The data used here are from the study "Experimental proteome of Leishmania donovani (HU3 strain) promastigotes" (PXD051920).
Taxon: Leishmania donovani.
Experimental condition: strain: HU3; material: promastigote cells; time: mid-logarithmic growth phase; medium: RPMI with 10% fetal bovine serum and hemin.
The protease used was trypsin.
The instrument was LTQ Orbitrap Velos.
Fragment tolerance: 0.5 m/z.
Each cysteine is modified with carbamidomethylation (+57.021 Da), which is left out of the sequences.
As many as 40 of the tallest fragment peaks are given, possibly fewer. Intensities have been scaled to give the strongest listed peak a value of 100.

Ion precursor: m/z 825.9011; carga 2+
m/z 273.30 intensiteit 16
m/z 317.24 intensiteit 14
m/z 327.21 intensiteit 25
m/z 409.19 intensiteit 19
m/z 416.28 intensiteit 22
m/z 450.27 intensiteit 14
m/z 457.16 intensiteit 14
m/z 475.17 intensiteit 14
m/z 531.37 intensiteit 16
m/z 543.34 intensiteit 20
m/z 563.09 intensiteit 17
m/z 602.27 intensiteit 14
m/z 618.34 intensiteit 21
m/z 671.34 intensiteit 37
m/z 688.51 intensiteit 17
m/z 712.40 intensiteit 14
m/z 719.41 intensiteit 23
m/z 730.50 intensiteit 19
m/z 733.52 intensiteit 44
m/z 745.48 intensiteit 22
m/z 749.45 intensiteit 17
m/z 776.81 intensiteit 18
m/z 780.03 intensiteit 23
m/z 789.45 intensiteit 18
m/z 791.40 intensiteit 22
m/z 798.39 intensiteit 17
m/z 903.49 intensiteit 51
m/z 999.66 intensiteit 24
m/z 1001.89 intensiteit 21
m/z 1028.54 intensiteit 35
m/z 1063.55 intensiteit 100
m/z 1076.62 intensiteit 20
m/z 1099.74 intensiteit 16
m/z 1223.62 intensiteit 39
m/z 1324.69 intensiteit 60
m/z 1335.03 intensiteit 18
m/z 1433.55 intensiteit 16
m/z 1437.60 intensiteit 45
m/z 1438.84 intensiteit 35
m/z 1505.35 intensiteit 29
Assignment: NVITCCGLDSDVVAK
How sure: 99%
Calculated monoisotopic mass: 1649.7753 Da; Precursor error: +7.5 ppm; Explained intensity: 46%; Cleavages seen: 11 of 14
Interpreted peaks:
m/z 273.30 intensiteit 16 (?)
m/z 317.24 intensiteit 14 (y3)
m/z 327.21 intensiteit 25 (b3)
m/z 409.19 intensiteit 19 (?)
m/z 416.28 intensiteit 22 (y4)
m/z 450.27 intensiteit 14 (?)
m/z 457.16 intensiteit 14 (?)
m/z 475.17 intensiteit 14 (?)
m/z 531.37 intensiteit 16 (y5)
m/z 543.34 intensiteit 20 (?)
m/z 563.09 intensiteit 17 (?)
m/z 602.27 intensiteit 14 (?)
m/z 618.34 intensiteit 21 (y6)
m/z 671.34 intensiteit 37 (?)
m/z 688.51 intensiteit 17 (?)
m/z 712.40 intensiteit 14 (?)
m/z 719.41 intensiteit 23 (y13 2+)
m/z 730.50 intensiteit 19 (?)
m/z 733.52 intensiteit 44 (y7)
m/z 745.48 intensiteit 22 (?)
m/z 749.45 intensiteit 17 (?)
m/z 776.81 intensiteit 18 (?)
m/z 780.03 intensiteit 23 (?)
m/z 789.45 intensiteit 18 (?)
m/z 791.40 intensiteit 22 (?)
m/z 798.39 intensiteit 17 (?)
m/z 903.49 intensiteit 51 (y9)
m/z 999.66 intensiteit 24 (?)
m/z 1001.89 intensiteit 21 (?)
m/z 1028.54 intensiteit 35 (?)
m/z 1063.55 intensiteit 100 (y10)
m/z 1076.62 intensiteit 20 (?)
m/z 1099.74 intensiteit 16 (?)
m/z 1223.62 intensiteit 39 (y11)
m/z 1324.69 intensiteit 60 (y12)
m/z 1335.03 intensiteit 18 (?)
m/z 1433.55 intensiteit 16 (b13)
m/z 1437.60 intensiteit 45 (y13)
m/z 1438.84 intensiteit 35 (?)
m/z 1505.35 intensiteit 29 (?)